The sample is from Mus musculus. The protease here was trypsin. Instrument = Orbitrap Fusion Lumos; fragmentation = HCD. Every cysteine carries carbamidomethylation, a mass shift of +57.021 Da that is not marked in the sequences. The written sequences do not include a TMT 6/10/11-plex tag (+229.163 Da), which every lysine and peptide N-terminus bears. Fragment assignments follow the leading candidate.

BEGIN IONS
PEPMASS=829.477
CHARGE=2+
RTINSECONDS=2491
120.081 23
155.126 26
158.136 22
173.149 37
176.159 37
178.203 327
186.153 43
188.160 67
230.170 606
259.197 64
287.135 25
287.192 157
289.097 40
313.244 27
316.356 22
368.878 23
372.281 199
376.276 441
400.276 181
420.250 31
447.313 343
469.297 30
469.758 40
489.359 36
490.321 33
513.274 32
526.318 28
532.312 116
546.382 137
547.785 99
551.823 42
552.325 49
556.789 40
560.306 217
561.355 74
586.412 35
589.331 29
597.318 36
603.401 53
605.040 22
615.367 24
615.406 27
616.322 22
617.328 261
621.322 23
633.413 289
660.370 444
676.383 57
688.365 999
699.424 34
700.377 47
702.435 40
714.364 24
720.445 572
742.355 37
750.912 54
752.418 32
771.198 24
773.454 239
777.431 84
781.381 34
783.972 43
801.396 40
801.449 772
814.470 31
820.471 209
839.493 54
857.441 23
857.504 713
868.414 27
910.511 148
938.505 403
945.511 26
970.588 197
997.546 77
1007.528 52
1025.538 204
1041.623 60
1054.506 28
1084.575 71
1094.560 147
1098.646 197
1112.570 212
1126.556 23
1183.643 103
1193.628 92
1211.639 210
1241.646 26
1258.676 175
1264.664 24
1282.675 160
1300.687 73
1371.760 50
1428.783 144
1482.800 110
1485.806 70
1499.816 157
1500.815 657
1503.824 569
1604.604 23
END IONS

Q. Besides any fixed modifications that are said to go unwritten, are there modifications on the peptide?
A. None to report.

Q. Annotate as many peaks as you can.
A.
- 230.17: tag ion
- 259.20: a1
- 287.19: b1
- 289.10: internal-CGA
- 372.28: a2
- 376.28: y1
- 400.28: b2
- 420.25: y6-H2O++
- 447.31: y2
- 469.76: b7++
- 513.27: b8++
- 532.31: a3
- 546.38: y3
- 547.79: b9-H2O++
- 556.79: b9++
- 560.31: b3
- 589.33: a4
- 597.32: b10-H2O++
- 615.41: y4-H2O
- 617.33: b4
- 621.32: y10-NH3++
- 633.41: y4
- 660.37: a5
- 688.37: b5
- 702.44: y5-H2O
- 720.45: y5
- 773.45: a6
- 801.45: b6
- 820.47: precursor-H2O++
- 839.49: y6-H2O
- 857.50: y6
- 910.51: a7
- 938.51: b7
- 970.59: y7
- 997.55: a8
- 1007.53: b8-H2O
- 1025.54: b8
- 1041.62: y8
- 1084.58: a9
- 1094.56: b9-H2O
- 1098.65: y9
- 1112.57: b9
- 1183.64: a10
- 1193.63: b10-H2O
- 1211.64: b10
- 1241.65: y10-NH3
- 1258.68: y10
- 1264.66: b11-H2O
- 1282.68: b11
- 1371.76: y11

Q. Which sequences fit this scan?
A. GLCGAIHSSVAK
Confidence in the match: 0.99
Runners-up: none

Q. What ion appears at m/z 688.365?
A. Peak m/z 688.365 -> b5: the first 5 residues (GLCGA), charge 1+.

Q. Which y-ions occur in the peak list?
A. y1, y2, y3, y4, y5, y6, y7, y8, y9, y10 and y11.

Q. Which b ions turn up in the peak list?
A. b1, b2, b3, b4, b5, b6, b7, b8, b9, b10 and b11.

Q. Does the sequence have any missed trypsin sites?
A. Count: 0.